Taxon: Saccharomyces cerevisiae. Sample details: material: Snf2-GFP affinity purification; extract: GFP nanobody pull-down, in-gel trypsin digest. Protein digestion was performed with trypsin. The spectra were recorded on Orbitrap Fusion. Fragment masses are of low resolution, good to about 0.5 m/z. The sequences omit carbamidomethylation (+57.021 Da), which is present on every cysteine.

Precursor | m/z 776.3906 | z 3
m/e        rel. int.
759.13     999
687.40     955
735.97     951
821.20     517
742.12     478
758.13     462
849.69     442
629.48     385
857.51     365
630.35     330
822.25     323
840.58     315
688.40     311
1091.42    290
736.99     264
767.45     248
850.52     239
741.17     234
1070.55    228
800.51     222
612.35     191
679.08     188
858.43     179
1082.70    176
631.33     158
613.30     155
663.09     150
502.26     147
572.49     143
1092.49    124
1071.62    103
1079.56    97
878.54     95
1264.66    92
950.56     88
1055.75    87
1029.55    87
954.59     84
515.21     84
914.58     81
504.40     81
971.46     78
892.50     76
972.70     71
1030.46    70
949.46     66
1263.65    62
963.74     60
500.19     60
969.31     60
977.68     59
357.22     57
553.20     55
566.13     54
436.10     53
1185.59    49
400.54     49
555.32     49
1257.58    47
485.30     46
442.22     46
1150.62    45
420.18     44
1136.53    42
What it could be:
* SLNSN[+0.9840]ININVNNN[+0.9840]NIGQQQVK 0.30
* SLN[+0.9840]SNININVNNN[+0.9840]NIGQQQVK 0.30
* SLNSN[+0.9840]ININVNNNN[+0.9840]IGQQQVK 0.05
* SLNSN[+0.9840]ININVN[+0.9840]NNNIGQQQVK 0.05
Measured neutral mass: 2326.150 Da
Peak identities (best match): 502.26 is y4; 687.40 is y6; 800.51 is y7; 914.58 is y8; 1029.55 is y9; 515.21 is y9^2; 572.49 is y10^2; 1257.58 is y11; 629.48 is y11^2; 679.08 is y12^2; 735.97 is y13^2; 963.74 is y17^2; 857.51 is b8; 971.46 is b9; 1070.55 is b10; 821.20 is b15^2; 977.68 is b18^2; 1091.42 is b20^2; 357.22 is y3-17; 485.30 is y4-17; 500.19 is b5-17; 612.35 is b6-18 or y5-18; 630.35 is y5 or b6; 849.69 is y15^2 or b16^2; 688.40 is y6 13C; 858.43 is b8 13C; 1030.46 is y9 13C; 1071.62 is b10 13C